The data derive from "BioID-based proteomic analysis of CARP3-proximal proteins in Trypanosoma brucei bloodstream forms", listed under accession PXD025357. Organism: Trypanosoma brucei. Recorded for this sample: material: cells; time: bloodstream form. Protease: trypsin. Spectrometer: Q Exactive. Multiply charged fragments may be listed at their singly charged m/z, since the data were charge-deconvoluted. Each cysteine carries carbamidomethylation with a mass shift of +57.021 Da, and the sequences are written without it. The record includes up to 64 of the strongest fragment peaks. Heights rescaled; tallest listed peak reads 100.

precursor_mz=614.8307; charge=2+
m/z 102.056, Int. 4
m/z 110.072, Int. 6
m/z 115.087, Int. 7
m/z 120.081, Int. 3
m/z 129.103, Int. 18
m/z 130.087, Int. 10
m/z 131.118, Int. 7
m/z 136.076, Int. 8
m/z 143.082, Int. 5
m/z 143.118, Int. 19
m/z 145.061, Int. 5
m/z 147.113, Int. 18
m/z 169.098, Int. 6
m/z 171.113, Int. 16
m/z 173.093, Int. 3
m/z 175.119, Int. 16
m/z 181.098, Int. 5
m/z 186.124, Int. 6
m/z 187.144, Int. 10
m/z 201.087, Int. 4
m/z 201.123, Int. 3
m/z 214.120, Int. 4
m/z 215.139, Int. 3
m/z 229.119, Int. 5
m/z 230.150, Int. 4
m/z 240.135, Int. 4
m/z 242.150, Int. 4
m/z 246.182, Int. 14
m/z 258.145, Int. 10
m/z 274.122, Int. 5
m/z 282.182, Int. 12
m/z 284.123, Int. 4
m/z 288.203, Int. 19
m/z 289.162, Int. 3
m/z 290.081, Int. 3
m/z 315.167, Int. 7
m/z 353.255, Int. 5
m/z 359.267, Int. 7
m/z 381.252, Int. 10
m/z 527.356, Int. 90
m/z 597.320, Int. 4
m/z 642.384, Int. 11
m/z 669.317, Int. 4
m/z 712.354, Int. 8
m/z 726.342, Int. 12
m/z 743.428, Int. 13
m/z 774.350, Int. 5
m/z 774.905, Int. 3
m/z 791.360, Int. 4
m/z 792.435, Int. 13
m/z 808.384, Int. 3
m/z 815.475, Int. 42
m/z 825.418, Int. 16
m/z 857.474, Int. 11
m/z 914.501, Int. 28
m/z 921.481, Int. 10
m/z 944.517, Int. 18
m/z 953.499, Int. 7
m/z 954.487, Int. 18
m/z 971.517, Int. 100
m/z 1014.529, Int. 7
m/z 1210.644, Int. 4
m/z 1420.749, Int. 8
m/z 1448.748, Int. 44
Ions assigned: 971.517 y10; 527.356 y5; 914.501 y9; 143.118 int GI-CO; 147.113 y1; 954.487 y10-NH3; 129.103 y1-H2O; 171.113 int GI; 246.182 y2; 743.428 y7; 282.182 int PAL; 857.474 y8; 642.384 y6; 258.145 b3; 130.087 y1-NH3; 381.252 int PALV; 315.167 b4; 359.267 y3; 953.499 y10-H2O; 169.098 int PA; 145.061 b2; 240.135 b3-H2O; 230.150 a3; 284.123 int DPA
Top candidate: SGIGGNTDPALVK
Estimated confidence: firm
PTMs: none
Share of listed intensity explained: 56%
Backbone bonds with an ion: 10 of 12
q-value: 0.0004
Residues whose order the peaks leave open: S1-G2, P9-A10